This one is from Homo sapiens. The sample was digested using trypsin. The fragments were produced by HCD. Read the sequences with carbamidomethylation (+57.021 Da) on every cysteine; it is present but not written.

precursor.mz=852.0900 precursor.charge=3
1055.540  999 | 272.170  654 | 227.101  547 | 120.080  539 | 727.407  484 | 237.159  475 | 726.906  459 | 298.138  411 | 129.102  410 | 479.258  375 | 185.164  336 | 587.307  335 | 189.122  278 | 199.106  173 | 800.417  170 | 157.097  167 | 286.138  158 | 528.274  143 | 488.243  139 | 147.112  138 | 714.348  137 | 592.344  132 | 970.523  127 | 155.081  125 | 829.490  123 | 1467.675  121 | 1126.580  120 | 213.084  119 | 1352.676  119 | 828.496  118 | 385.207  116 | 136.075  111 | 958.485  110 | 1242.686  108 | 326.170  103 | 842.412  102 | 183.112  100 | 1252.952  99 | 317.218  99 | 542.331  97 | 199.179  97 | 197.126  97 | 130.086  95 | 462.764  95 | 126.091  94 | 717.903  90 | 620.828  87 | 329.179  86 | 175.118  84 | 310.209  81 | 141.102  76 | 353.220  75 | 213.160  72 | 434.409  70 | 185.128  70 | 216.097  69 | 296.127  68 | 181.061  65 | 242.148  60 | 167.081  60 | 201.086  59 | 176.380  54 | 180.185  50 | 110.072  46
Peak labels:
175.118 → y1
272.170 → y2
488.243 → y4
587.307 → y5
800.417 → y7
958.485 → y9
1055.540 → y10
528.274 → y10++
1126.580 → y11
1352.676 → y13
970.523 → b9
714.348 → b14++
353.220 → b3-H2O
298.138 → int. PEA
Peptide candidates:
1. KELQAEATVSGSPEAPGTNVVSEPR selected as M+1 (confidence 0.90)
Formula: C107H177N31O41
Calculated monoisotopic mass: 2552.2718 Da
Bonds covered: 10 of 24
Species: Homo sapiens
Precursor neutral mass: 2553.248 Da (M+1 peak)
Order not fixed by the main ion series: K1-V9, S10-S12, P13-E14, G17-T18, N19-V20, S22-E23